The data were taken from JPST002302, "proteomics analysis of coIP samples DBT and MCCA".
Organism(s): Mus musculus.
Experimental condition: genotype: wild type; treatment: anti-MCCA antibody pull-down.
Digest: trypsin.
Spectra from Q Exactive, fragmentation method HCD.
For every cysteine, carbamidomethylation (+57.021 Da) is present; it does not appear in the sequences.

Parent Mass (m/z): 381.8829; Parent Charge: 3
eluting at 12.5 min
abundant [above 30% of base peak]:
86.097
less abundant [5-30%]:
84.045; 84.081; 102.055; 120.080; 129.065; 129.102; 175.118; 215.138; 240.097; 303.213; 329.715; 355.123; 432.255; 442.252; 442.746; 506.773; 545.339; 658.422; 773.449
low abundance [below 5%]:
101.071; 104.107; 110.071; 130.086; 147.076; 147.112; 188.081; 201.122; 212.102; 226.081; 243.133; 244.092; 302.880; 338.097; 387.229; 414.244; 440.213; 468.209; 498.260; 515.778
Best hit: IEQDLLEKR
Posterior probability: 99%
Modifications: none
Calculated monoisotopic mass: 1142.6295 Da
Matched intensity: 78%
Annotation:
ion	m/z
y1	175.12
y2	303.21
y3	432.26
y4	545.34
y5	658.42
y5^2	329.72
y6	773.45
y6^2	387.23
y8^2	515.78
b2	243.13
y3-18	414.24
y7-18^2	442.25
y7-17^2	442.75
y8-18^2	506.77
b4-18	468.21
a2	215.14
int. QD	244.09
Imm-E-18	84.05
Imm-K-17	84.08
Imm-L/I	86.10
Imm-Q	101.07
Imm-E	102.06